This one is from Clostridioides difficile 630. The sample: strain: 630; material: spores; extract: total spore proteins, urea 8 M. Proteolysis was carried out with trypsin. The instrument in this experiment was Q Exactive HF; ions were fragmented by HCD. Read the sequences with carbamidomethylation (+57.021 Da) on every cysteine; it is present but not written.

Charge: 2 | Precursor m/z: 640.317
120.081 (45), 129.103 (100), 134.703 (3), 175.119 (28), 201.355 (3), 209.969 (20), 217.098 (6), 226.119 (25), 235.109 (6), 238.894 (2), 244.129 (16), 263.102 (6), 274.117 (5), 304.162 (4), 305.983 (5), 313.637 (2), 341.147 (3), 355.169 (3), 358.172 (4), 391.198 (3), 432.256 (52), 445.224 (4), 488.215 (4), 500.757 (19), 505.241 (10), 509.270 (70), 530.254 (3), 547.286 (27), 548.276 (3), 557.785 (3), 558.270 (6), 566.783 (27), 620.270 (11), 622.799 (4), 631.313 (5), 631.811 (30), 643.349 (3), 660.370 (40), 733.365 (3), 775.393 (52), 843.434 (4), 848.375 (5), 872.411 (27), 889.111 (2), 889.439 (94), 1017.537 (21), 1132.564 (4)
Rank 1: FDKNDIDKER, 0.99
PTMs: none
Formula: C54H86N16O20
Monoisotopic mass: 1278.6204 Da
Bonds covered: 9 of 9
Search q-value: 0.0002
Protein's organism: Clostridioides difficile
Measured neutral mass: 1278.619 Da
Residues whose order the peaks leave open: none
Fragment annotation: 175.119 y1; 304.162 y2; 432.256 y3; 547.286 y4; 660.370 y5; 775.393 y6; 889.439 y7; 445.224 y7++; 1017.537 y8; 509.270 y8++; 1132.564 y9; 566.783 y9++; 263.102 b2; 391.198 b3; 505.241 b4; 620.270 b5; 733.365 b6; 848.375 b7; 530.254 y4-NH3; 643.349 y5-NH3; 872.411 y7-NH3; 500.757 y8-NH3++; 557.785 y9-H2O++; 558.270 y9-NH3++; 488.215 b4-NH3; 358.172 b6-H2O++; 235.109 a2; 631.313 parent-H2O++; 631.811 parent-NH3++; 244.129 int(DK); 120.081 immonium F